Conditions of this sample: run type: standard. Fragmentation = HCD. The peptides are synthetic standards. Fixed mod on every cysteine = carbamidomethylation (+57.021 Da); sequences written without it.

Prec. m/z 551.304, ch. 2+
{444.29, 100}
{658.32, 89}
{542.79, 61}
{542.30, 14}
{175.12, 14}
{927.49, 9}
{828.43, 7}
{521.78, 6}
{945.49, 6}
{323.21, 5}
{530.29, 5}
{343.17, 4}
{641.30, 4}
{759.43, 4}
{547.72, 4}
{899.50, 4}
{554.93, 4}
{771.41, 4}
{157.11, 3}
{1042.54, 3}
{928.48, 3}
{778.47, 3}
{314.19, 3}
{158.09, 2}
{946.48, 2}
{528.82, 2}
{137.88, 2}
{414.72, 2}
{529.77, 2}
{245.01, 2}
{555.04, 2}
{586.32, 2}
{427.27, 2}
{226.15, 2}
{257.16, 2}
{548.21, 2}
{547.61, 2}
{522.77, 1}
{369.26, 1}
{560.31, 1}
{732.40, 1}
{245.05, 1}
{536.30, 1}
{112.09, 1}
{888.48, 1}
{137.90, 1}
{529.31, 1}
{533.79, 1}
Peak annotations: y1 = 175.12, y4 = 444.29, y7 = 759.43, y8 = 888.48, y9 = 945.49, b3 = 343.17, b6 = 658.32, b7 = 771.41, b8 = 828.43, b8^2 = 414.72, b9 = 927.49, y1-18 = 157.11, y1-17 = 158.09, y2-17 = 257.16, y3-17 = 314.19, y4-17 = 427.27, y9-17 = 928.48, b6-17 = 641.30, a9 = 899.50, parent-18^2 = 542.30, parent-17^2 = 542.79, imm(R-17) = 112.09
Proposed peptide: RGESLDLGVR (firm)
Formula: C45H80N16O16
Monoisotopic mass: 1100.5938 Da
Precursor neutral mass: 1100.593 Da
Residues the ladder does not order: S4-D6